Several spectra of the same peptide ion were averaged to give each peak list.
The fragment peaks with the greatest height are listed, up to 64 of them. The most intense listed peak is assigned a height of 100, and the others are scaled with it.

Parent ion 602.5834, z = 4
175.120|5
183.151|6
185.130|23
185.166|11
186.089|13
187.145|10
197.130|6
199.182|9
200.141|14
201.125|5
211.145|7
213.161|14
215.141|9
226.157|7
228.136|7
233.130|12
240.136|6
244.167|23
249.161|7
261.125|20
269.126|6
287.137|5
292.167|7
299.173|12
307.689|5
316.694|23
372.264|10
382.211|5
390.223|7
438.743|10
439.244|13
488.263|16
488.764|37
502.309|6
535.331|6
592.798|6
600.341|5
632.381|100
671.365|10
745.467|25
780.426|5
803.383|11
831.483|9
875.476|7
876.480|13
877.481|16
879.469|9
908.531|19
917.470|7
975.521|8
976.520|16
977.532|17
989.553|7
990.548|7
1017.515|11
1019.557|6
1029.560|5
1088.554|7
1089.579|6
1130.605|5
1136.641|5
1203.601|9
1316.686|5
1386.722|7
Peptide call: AINATLSKTELEDLYLPYKPK (0.99)
PTMs: none; Theoretical neutral mass: 2406.3046 Da; Intensity explained: 40%; Protein: Protein YhgF (yhgF, P46837); Residues: 90-110; Species: Escherichia coli
Peaks accounted for:
175.120|5 ?
183.151|6 ?
185.130|23 b2
185.166|11 ?
186.089|13 ?
187.145|10 ?
197.130|6 ?
199.182|9 ?
200.141|14 ?
201.125|5 ?
211.145|7 ?
213.161|14 ?
215.141|9 ?
226.157|7 y2-H2O
228.136|7 ?
233.130|12 ?
240.136|6 ?
244.167|23 y2
249.161|7 y6^3
261.125|20 ?
269.126|6 internal-NAT-H2O
287.137|5 internal-NAT
292.167|7 ?
299.173|12 b3
307.689|5 ?
316.694|23 y5^2
372.264|10 y3
382.211|5 ?
390.223|7 ?
438.743|10 ?
439.244|13 ?
488.263|16 ?
488.764|37 ?
502.309|6 internal-LPYK
535.331|6 y4
592.798|6 ?
600.341|5 ?
632.381|100 y5
671.365|10 ?
745.467|25 y6
780.426|5 ?
803.383|11 ?
831.483|9 ?
875.476|7 ?
876.480|13 ?
877.481|16 ?
879.469|9 b16-H2O^2
908.531|19 y7
917.470|7 ?
975.521|8 ?
976.520|16 ?
977.532|17 ?
989.553|7 ?
990.548|7 ?
1017.515|11 ?
1019.557|6 ?
1029.560|5 b10
1088.554|7 ?
1089.579|6 ?
1130.605|5 ?
1136.641|5 y9
1203.601|9 ?
1316.686|5 ?
1386.722|7 b13

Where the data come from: Sample source (organism): Escherichia coli. The peptide ions were fragmented by HCD.